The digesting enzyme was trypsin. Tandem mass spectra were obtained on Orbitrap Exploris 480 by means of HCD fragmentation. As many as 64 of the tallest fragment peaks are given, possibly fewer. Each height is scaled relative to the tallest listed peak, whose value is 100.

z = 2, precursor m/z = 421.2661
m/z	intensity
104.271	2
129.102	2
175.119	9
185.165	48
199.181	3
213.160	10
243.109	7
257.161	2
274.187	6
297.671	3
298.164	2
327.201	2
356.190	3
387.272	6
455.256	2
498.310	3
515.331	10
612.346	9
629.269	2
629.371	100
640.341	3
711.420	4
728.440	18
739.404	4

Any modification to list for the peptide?
Modifications to report: none.

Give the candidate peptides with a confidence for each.
LVNQIVR
Reliability: 99%

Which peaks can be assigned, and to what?
629.37 → y5
185.17 → a2
728.44 → y6
213.16 → b2
515.33 → y4
175.12 → y1
612.35 → y5-NH3
243.11 → int NQ
387.27 → y3
274.19 → y2
711.42 → y6-NH3
356.19 → int NQI
327.20 → b3
257.16 → y2-NH3
455.26 → b4

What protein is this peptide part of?
GatB/YqeY domain-containing protein (CPZ25_017450, A0A4P9CDS7), residues 137 to 143.

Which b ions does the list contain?
b2, b3 and b4.